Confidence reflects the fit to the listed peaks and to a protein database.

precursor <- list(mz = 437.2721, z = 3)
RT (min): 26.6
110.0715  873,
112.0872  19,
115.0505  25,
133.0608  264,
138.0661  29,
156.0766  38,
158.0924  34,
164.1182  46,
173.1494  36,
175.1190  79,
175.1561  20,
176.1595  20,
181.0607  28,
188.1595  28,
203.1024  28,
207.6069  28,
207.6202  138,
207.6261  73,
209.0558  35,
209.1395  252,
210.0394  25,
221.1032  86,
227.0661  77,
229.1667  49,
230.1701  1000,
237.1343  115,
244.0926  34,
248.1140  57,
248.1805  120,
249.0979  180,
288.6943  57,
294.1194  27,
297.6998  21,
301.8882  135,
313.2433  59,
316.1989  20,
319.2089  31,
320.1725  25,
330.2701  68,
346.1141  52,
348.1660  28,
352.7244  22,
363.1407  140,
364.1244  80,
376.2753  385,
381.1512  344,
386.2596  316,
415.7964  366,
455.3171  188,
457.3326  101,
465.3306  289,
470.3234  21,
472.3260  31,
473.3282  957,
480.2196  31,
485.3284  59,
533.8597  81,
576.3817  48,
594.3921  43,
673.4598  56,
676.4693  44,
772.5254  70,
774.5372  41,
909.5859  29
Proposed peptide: DQHVK[TMT6plex]PK[TMT6plex]
Chance of being right: 99%
Other contenders: -
Modified residues: a TMT 6/10/11-plex tag on K5 and a TMT 6/10/11-plex tag on K7
Molecular formula: C53[13C]8H102N14[15N]2O15
Cleavages seen: 5 of 6
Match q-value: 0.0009
From protein: Titin (Ttn, A2ASS6)
Organism: Mus musculus
Neutral mass: 1308.794 Da
Residues the ladder does not order: D1-Q2
Fragment annotation: 110.0715 [immonium H] | 209.1395 [HV-CO internal] | 227.0661 [b2-NH3+] | 230.1701 [cleaved tag] | 237.1343 [HV internal] | 244.0926 [b2+] | 363.1407 [b3-H2O+] | 364.1244 [b3-NH3+] | 376.2753 [y1+] | 381.1512 [b3+] | 415.7964 [y3++] | 455.3171 [y2-H2O+] | 457.3326 [VK[TMT6plex] internal] | 465.3306 [y4++] | 473.3282 [y2+] | 480.2196 [b4+] | 533.8597 [y5++] | 594.3921 [HVK[TMT6plex] internal]

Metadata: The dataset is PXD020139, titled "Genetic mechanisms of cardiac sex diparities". organism=Mus musculus. Digested with trypsin. Which instrument and fragmentation? Q Exactive HF and HCD.